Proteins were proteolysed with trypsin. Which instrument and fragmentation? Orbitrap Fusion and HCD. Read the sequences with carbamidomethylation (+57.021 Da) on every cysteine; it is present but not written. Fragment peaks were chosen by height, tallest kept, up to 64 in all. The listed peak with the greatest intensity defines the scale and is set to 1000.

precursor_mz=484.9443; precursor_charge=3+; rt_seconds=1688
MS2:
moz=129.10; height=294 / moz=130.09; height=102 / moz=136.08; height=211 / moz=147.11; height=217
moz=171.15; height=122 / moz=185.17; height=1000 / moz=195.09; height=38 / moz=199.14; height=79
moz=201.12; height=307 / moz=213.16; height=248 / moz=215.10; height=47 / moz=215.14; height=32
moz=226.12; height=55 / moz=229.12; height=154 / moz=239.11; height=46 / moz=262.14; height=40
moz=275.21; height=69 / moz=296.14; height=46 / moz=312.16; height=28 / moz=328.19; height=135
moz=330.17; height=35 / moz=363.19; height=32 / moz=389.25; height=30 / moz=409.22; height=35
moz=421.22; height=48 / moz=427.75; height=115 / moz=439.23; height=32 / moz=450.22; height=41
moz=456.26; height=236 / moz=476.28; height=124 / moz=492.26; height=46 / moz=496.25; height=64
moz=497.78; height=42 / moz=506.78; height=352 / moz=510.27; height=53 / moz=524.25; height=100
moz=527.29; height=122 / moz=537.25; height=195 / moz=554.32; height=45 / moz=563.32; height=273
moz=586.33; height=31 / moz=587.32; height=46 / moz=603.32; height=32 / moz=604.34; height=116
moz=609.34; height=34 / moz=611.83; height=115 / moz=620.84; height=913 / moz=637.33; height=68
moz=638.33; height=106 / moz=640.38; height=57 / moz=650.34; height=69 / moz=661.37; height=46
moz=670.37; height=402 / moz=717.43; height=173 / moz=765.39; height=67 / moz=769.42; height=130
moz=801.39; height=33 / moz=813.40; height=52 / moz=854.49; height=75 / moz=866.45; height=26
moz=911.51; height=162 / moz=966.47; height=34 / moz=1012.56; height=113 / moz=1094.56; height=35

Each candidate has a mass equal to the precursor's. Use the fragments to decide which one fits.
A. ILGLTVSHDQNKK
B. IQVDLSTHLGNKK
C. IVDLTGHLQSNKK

C

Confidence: 0.99
Fragment assignments: y1-H2O at 129.10, y1-NH3 at 130.09, y1 at 147.11, a2 at 185.17, GH internal at 195.09, DL-CO internal at 201.12, b2 at 213.16, VD internal at 215.10, LT internal at 215.14, DL internal at 229.12, y2 at 275.21, TGH internal at 296.14, DLT-H2O internal at 312.16, b3 at 328.19, DLT internal at 330.17, y3 at 389.25, LTGH internal at 409.22, y7²⁺ at 427.75, y8²⁺ at 456.26, y4 at 476.28, y9-H2O²⁺ at 497.78, y9²⁺ at 506.78, y10-H2O²⁺ at 554.32, y10²⁺ at 563.32, y5-H2O at 586.33, y5-NH3 at 587.32, y5 at 604.34, y11-H2O²⁺ at 611.83, y11²⁺ at 620.84, y12-H2O²⁺ at 661.37, y12²⁺ at 670.37, y6 at 717.43, y7 at 854.49, y8 at 911.51, y9 at 1012.56
Probably co-isolated: HTLSAQYISSTDK (3+), giving b2 at 239.11, y2 at 262.14, y3 at 363.19, b4 at 439.23, y4 at 450.22, b5 at 510.27, y5 at 537.25, b6 at 638.33, y6 at 650.34, b7 at 801.39, y7 at 813.40